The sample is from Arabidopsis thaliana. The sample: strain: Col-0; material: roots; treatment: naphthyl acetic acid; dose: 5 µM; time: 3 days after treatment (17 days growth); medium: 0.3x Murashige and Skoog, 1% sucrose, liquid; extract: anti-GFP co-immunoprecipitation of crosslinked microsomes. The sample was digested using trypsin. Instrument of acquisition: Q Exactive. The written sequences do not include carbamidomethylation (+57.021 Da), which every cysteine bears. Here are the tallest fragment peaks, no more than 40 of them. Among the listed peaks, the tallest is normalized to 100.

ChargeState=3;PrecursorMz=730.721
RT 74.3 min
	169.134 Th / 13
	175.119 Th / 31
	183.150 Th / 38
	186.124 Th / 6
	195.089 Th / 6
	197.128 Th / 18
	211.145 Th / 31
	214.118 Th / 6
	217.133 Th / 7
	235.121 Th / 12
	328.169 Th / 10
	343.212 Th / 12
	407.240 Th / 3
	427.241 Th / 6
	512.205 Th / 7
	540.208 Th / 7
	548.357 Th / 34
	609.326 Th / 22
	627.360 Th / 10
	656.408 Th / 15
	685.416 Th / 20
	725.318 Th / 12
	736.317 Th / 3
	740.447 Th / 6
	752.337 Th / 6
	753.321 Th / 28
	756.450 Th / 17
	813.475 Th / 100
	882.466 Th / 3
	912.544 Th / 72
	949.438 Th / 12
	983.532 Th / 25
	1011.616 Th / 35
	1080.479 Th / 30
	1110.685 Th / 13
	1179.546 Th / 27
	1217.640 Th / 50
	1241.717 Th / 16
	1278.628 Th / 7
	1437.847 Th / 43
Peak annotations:
175.119	y1 +R
548.357	y4 +FLL
685.416	y5 +H
343.212	y5(2+)
756.450	y6 +A
813.475	y7 +G
407.240	y7(2+)
912.544	y8 +V
1011.616	y9 +V
1110.685	y10 +V
1241.717	y11 +M
1437.847	y13 +PV
214.118	b3 +GGV
753.321	b8
949.438	b10 +PV
1080.479	b11 +M
1179.546	b12 +V
1278.628	b13 +V
186.124	a3
725.318	a8
169.134	int PV-CO
195.089	int GH
197.128	int PV
235.121	int HP
328.169	int PVM
427.241	int PVMV
Proposed peptides:
1) GGVDTEGHPVMVVVGAHFLLR | very strong, 99%
Chemical formula: C98H156N28O27S | Calculated monoisotopic mass: 2189.1415 Da | Intensity explained: 72% | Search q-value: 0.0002 | Neutral mass: 2189.141 Da